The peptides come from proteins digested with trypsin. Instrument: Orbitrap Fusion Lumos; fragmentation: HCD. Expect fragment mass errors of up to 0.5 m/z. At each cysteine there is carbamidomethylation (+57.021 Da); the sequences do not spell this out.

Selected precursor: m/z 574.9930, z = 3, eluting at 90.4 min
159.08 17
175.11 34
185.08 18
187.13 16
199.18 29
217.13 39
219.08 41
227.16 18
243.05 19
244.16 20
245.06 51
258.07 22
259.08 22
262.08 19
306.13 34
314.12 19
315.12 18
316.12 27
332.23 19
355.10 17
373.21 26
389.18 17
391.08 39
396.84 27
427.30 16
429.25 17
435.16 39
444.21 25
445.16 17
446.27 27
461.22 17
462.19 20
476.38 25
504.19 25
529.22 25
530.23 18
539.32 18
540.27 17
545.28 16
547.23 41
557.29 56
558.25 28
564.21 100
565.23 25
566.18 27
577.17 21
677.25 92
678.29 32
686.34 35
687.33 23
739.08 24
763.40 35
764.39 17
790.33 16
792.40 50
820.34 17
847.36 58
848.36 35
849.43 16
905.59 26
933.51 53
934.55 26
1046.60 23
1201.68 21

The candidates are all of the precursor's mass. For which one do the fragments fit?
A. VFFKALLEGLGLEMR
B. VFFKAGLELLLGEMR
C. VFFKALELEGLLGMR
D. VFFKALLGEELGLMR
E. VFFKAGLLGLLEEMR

Option: E; peptide: VFFKAGLLGLLEEMR. Matched fragment ions of the b and y series: 7 for A, 9 for B, 9 for C, 8 for D and 14 for E.

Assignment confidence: confident, 99%
Fragment assignments:
y1	175.11
y2	306.13
y3	435.16
y4	564.21
y5	677.25
y6	790.33
y7	847.36
y11	1201.68
y12^3+	444.21
y13^2+	739.08
b4^2+	262.08
b7	763.40
b9	933.51
b10	1046.60
y4-17	547.23
b4-18	504.19
b7-18^2+	373.21
a2	219.08
y4 M+1	565.23
y5 M+1	678.29
b7 M+1	764.39
y7 M+1	848.36
b9 M+1	934.55